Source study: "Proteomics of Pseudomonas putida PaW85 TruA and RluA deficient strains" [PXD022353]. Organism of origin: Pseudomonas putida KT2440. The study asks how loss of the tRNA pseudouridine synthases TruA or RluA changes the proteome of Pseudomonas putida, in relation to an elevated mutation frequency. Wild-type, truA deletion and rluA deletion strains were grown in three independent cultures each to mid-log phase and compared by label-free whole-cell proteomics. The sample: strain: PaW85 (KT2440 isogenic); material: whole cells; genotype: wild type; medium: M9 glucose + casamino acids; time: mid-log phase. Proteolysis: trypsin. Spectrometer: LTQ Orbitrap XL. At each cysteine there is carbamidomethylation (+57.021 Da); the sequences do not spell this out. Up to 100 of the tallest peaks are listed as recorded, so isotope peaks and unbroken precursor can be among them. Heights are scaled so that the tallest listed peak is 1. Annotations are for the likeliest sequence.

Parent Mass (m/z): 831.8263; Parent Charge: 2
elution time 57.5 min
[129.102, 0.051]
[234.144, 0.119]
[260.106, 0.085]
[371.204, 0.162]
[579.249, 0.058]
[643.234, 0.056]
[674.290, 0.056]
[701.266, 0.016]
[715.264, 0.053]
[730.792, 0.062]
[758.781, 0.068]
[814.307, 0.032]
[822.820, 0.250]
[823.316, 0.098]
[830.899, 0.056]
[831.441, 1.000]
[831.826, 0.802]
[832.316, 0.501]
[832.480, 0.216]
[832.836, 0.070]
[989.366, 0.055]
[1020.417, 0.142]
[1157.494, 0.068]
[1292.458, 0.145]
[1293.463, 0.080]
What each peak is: 234.144 y2; 371.204 y3; 674.290 y6; 1020.417 y10; 1157.494 y11; 579.249 y11^2; 730.792 y14^2; 260.106 b3; 643.234 b6; 989.366 b10; 1292.458 b13; 715.264 b14^2; 758.781 b15^2; 129.102 y1-18; 822.820 precursor-18^2; 831.826 precursor^2; 823.316 precursor-18^2 M+1; 1293.463 b13 M+1
Proposed peptide: MAGMDHGSMAGMDHSK 99%
Modified residues: none
Formula: C64H103N21O23S4
Share of listed intensity explained: 56%
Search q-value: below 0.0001
Organism: Pseudomonas putida
Neutral mass: 1661.638 Da
Residues the ladder does not order: M1-A2, M4-D5, G7-A10, G11-D13